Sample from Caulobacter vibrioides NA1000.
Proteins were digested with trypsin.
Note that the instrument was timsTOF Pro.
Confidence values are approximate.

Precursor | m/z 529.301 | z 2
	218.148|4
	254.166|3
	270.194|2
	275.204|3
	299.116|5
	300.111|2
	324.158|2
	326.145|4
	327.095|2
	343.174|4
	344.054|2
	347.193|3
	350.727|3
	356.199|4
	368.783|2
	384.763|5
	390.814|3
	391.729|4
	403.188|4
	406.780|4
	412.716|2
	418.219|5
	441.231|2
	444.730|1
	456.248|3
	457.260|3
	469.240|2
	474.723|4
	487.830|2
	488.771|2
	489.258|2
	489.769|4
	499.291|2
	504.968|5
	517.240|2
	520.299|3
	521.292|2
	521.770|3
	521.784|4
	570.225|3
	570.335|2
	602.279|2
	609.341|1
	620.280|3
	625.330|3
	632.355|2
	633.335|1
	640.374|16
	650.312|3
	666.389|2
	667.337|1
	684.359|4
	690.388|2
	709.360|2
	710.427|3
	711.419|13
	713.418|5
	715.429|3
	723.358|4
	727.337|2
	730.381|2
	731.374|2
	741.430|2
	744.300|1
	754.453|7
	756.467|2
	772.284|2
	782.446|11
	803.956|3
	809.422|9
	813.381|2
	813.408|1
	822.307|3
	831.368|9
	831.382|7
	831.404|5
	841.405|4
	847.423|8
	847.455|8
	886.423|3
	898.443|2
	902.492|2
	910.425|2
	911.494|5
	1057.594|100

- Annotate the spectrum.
  347.193: y(3) +AEK
489.258: y(5) +AA
715.429: y(7) +IL
343.174: b(3) +RGE
456.248: b(4) +I
640.374: b(6) +LA
711.419: b(7) +A
782.446: b(8) +A
391.729: b(8)++
911.494: b(9) +E
326.145: b(3)-NH3
754.453: a(8)
520.299: p-H2O++
1057.594: p

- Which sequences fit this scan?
  RGEILAAAEK (prob. 99%)